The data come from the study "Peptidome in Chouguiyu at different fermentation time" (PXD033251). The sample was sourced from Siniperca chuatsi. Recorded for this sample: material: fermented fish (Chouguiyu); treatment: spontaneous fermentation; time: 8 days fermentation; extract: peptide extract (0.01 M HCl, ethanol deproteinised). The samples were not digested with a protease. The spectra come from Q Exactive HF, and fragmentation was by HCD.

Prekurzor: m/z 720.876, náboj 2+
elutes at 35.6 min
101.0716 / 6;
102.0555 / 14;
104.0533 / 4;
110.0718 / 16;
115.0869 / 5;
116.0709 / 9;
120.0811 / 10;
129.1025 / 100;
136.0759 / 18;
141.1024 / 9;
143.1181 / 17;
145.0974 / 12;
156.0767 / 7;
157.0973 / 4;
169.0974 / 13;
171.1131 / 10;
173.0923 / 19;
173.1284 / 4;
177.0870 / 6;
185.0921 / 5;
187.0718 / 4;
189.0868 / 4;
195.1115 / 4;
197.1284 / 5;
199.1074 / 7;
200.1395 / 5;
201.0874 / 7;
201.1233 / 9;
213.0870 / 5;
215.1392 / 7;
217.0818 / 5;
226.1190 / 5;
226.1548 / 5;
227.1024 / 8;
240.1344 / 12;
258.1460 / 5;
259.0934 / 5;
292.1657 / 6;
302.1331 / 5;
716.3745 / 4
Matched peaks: 177.09 is y2 | 173.09 is b2 | 302.13 is b3 | 145.10 is a2 | 102.06 is E immonium | 104.05 is M immonium | 136.08 is Y immonium
Rank 1: TAEEKMGIYKLTG (prob. 90%)
Formula: C63H105N15O21S | Calculated monoisotopic mass: 1439.7330 Da | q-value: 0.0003